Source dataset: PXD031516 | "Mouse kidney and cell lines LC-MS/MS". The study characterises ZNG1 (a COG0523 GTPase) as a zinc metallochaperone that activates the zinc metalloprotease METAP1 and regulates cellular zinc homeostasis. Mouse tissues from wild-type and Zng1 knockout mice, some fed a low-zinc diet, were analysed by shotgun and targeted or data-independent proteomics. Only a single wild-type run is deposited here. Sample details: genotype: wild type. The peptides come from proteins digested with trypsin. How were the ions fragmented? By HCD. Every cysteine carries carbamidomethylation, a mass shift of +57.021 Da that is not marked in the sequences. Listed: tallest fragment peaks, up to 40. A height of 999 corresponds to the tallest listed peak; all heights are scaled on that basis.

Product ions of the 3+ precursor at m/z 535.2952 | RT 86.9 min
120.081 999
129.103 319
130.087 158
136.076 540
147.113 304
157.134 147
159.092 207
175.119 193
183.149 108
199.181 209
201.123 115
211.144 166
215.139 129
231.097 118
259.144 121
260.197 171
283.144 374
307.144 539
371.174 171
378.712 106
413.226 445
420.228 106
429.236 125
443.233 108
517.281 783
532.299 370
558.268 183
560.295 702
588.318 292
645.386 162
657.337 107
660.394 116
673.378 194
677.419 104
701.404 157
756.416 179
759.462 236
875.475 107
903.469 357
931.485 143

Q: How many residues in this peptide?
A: Residues: 14.

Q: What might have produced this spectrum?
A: RGAQFLTELAPLCK
Estimated probability: 0.99
Other candidates: n/a

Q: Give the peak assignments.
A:
- 147.113: y1
- 307.144: y2
- 420.228: y3
- 517.281: y4
- 259.144: y4++
- 588.318: y5
- 701.404: y6
- 931.485: y8
- 413.226: b4
- 560.295: b5
- 673.378: b6
- 903.469: b8
- 129.103: y1-H2O
- 130.087: y1-NH3
- 756.416: b7-H2O
- 378.712: b7-H2O++
- 443.233: b8-H2O++
- 532.299: a5
- 645.386: a6
- 875.475: a8
- 183.149: int. PL-CO
- 211.144: int. PL
- 215.139: int. LT
- 231.097: int. TE
- 371.174: int. PLC
- 120.081: immonium F

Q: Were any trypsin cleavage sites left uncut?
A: n = 1; after R1.

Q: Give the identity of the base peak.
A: m/z 120.081 represents immonium F, namely the immonium ion of phenylalanine.